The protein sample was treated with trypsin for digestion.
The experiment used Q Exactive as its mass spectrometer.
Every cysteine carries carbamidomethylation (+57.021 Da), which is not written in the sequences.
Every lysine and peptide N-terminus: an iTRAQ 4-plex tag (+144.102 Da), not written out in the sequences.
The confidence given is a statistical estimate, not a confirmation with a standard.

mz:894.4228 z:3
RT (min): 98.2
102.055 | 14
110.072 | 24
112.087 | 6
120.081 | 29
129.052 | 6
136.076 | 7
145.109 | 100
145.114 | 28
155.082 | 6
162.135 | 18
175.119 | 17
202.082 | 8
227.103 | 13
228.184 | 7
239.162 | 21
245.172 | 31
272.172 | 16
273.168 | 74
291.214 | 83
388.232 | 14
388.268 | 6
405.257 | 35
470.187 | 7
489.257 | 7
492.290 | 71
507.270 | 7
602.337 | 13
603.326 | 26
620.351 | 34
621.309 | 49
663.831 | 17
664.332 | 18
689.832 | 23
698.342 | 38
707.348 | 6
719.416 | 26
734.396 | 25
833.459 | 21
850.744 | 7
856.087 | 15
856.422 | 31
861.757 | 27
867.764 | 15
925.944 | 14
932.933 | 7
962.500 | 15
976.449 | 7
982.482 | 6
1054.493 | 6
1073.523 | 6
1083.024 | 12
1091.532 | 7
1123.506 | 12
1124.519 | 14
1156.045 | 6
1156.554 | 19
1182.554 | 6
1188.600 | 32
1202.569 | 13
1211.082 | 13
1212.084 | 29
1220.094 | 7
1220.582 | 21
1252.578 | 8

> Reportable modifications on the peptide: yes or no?
Yes. To be listed: phosphorylation on S11.

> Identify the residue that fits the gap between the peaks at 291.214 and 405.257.
The observed gap, 114.043, agrees with the residue mass of asparagine (N), 114.043.

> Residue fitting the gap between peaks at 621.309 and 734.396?
A residue mass of 113.084, that of leucine or isoleucine (L/I), matches the observed gap of 113.087.

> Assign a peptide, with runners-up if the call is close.
QFSNISFSRDS[Phospho]PEENVQSNK
Match probability: 0.95
Lower-ranked matches: none close

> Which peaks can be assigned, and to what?
291.214: y1; 405.257: y2; 492.290: y3; 620.351: y4; 719.416: y5; 833.459: y6; 962.500: y7; 1091.532: y8; 1188.600: y9; 273.168: b1; 507.270: b3; 621.309: b4; 734.396: b5; 663.831: b10++; 388.232: y2-NH3; 602.337: y4-H2O; 603.326: y4-NH3; 1073.523: y8-H2O; 1156.045: y19-H3PO4++; 489.257: b3-H2O; 698.342: b11-H3PO4++; 932.933: b15-H3PO4++; 245.172: a1; 861.757: precursor-H3PO4+++; 202.082: int SN; 227.103: int PE; 470.187: int PEEN; 102.055: immonium E; 112.087: immonium R-NH3; 120.081: immonium F; 145.109: intact tag; 664.332: b10++ iso1

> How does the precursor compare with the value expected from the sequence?
Calculated m/z 894.4197 implies an error of +3.4 ppm.